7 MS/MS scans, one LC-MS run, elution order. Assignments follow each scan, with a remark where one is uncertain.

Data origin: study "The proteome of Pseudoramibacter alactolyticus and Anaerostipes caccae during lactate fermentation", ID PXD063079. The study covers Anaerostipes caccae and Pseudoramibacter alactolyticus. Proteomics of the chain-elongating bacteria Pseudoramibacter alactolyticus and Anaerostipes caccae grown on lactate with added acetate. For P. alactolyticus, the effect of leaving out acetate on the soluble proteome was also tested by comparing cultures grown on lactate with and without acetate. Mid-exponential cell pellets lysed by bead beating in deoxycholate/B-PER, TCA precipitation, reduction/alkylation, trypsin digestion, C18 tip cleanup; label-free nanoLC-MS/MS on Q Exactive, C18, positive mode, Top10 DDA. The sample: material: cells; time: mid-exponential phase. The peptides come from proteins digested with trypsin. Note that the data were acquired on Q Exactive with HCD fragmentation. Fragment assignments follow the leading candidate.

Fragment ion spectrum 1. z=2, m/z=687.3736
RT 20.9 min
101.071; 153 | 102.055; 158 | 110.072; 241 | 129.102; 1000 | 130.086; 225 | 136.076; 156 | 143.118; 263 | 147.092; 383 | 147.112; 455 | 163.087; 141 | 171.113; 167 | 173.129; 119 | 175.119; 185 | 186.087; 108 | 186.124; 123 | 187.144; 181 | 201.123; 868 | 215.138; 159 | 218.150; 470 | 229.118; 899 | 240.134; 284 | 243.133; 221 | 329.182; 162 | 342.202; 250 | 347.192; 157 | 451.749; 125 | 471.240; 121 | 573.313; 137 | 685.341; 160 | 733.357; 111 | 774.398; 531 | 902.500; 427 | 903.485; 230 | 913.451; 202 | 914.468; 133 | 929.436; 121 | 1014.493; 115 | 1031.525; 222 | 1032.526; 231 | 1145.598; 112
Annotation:
ion	m/z
Imm-Q	101.071
Imm-E	102.055
y1-H2O	129.102
y1-NH3	130.086
y1	147.112
int GQ	186.087
int KG	186.124
a2	201.123
int LE-CO	215.138
y2	218.150
b2	229.118
int LE	243.133
y3-H2O	329.182
b3	342.202
y3	347.192
y8++	451.749
b4	471.240
y7	774.398
y8	902.500
b8	913.451
y9-NH3	1014.493
y9	1031.525
y9 iso1	1032.526
Putative peptide: DLLEKGQEIEAK selected as M+1
Probability: 99%
Share of listed intensity explained: 70%
Bonds covered: 8 of 11

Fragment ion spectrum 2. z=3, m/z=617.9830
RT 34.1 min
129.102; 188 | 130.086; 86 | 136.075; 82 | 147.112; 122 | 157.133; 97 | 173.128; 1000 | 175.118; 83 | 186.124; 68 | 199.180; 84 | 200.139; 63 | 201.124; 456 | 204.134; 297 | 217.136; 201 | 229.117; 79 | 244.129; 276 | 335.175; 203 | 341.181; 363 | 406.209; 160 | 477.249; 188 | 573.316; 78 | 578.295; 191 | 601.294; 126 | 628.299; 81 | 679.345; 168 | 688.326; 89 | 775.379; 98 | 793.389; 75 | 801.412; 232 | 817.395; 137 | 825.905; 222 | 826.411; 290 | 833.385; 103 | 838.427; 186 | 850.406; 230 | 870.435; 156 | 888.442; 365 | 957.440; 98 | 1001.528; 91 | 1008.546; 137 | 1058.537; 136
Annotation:
ion	m/z
y1-H2O	129.102
y1-NH3	130.086
y1	147.112
a2	173.128
y2-H2O	186.124
b2	201.124
y2	204.134
int LD	229.117
int TAA	244.129
y3	335.175
y4	406.209
y5	477.249
y6	578.295
y7	679.345
y15++	775.379
y8	793.389
b7	801.412
y16-NH3++	817.395
y16++	825.905
y16++ iso1	826.411
y9-NH3	833.385
y9	850.406
b8-H2O	870.435
b8	888.442
b9	1001.528
b10	1058.537
Putative peptide: SITDRLDSLGNTTAAMGK selected as M+1
Probability: 99%
Share of listed intensity explained: 76%
Bonds covered: 13 of 17

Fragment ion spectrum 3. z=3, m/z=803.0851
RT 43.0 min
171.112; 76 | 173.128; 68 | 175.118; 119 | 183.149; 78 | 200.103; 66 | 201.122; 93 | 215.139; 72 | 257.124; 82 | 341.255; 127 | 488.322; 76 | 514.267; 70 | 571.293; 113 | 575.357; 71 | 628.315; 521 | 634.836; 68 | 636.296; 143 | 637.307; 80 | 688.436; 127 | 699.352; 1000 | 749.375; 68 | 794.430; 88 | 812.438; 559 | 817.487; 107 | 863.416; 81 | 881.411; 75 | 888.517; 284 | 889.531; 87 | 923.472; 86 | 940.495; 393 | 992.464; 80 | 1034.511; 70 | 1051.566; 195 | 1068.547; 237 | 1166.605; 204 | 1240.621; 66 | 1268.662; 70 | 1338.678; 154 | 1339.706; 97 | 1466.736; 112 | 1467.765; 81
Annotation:
ion	m/z
int SI-CO	173.128
y1	175.118
int AQ	200.103
int SI	201.122
int QQ	257.124
b3	341.255
b4	488.322
y4	514.267
y5	571.293
b5	575.357
y6	628.315
b6	688.436
y7	699.352
y8-H2O	794.430
y8	812.438
b7	817.487
b8	888.517
y9-NH3	923.472
y9	940.495
b9	1051.566
y10	1068.547
b10	1166.605
y12	1240.621
b12	1338.678
b13	1466.736
Putative peptide: KLVFSIEAYDTAQQIAGGTHTR selected as M+1
Probability: 99%
Share of listed intensity explained: 80%
Bonds covered: 16 of 21

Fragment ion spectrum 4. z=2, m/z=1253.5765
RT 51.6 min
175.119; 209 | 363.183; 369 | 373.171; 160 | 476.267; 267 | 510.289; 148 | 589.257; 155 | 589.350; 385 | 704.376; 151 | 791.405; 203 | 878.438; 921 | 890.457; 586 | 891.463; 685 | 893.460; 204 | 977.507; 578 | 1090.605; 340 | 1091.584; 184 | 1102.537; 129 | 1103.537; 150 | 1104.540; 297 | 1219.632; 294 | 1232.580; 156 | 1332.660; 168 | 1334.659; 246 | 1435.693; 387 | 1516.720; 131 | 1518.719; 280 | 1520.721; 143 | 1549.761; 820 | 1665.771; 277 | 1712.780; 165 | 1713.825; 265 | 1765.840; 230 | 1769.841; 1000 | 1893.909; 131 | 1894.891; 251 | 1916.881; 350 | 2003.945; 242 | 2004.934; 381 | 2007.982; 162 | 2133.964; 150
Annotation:
ion	m/z
y1	175.119
y3	363.183
b4	373.171
y4	476.267
b6	589.257
y5	589.350
y6	704.376
y7	791.405
y8	878.438
y9	977.507
y10	1090.605
y11	1219.632
y12	1334.659
y13	1435.693
y14	1549.761
y16	1769.841
y17	1916.881
y18	2003.945
y18 iso1	2004.934
Putative peptide: AAETESFGYNTDEIVSSDIIGMR selected as M+1
Probability: 99%
Share of listed intensity explained: 60%
Bonds covered: 17 of 22

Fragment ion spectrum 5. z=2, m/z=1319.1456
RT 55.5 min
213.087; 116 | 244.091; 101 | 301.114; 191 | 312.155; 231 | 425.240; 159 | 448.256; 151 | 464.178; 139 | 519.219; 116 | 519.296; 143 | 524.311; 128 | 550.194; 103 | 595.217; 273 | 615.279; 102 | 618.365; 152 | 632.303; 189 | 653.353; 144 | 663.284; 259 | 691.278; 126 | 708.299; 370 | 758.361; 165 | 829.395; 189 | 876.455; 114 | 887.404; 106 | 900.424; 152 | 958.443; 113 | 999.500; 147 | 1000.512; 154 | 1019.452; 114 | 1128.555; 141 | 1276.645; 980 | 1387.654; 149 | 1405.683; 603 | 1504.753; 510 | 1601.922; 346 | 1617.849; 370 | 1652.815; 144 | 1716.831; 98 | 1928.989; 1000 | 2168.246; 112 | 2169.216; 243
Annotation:
ion	m/z
int PD	213.087
int EN	244.091
int GEN	301.114
int PDV	312.155
int PDVL	425.240
y4	448.256
int YGEN	464.178
y5	519.296
int PDVLV	524.311
y6	618.365
int PDVLVE	653.353
b6-NH3	691.278
b6	708.299
y8	876.455
b9	1019.452
y12	1276.645
y13	1405.683
y14	1504.753
y15	1617.849
y18	1928.989
Putative peptide: IYGENMPDVLVEPTTTEEVAAVMK selected as M+1
Probability: 90%
Share of listed intensity explained: 64%
Bonds covered: 9 of 23

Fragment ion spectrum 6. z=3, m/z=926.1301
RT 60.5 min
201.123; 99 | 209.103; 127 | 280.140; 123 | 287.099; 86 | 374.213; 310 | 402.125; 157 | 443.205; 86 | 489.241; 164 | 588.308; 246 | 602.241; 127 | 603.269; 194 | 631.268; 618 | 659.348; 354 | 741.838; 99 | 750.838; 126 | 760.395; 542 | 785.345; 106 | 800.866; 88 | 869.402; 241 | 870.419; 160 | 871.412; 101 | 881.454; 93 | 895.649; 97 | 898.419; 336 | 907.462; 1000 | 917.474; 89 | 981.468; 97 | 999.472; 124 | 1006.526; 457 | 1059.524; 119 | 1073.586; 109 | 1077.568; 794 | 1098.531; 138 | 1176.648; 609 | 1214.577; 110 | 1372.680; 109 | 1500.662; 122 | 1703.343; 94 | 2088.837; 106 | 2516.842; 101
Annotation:
ion	m/z
int TV	201.123
b2	209.103
b3	280.140
int DGN	287.099
y3	374.213
int DGND	402.125
b4	443.205
y4	489.241
y5	588.308
a6	603.269
b6	631.268
y6	659.348
y7	760.395
b8	785.345
b9	898.419
y8	907.462
b10-H2O	981.468
b10	999.472
y9	1006.526
y10	1077.568
b11	1098.531
y11	1176.648
Putative peptide: AHAYGMPGITVDGNDVVAVFTAVDQAR selected as M+2
Probability: 80%
Alternative assignments: AHAYGMPGITVDGN(deam)DVVAVFTAVDQAR selected as M+1 (15%)
A deamidated peptide is hard to tell from a heavier isotope of the unmodified one.

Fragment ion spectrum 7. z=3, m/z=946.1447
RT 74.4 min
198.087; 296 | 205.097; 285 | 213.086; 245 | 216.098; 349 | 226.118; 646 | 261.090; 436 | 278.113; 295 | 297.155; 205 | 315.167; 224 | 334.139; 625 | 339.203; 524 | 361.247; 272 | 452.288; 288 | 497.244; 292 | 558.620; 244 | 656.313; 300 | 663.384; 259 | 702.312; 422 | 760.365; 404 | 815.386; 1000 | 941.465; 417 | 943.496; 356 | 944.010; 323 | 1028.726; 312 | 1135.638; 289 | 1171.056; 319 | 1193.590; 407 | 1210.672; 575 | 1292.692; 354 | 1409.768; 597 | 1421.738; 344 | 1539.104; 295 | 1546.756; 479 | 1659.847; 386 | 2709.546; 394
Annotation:
ion	m/z
b2	205.097
b3	334.139
y3	361.247
y17++	943.496
y10	1210.672
y13	1409.768
Putative peptide: FGEMEVWALEAYGAAHTLQEIQTIK selected as M+1
Probability: 90%
Share of listed intensity explained: 20%
Bonds covered: 6 of 24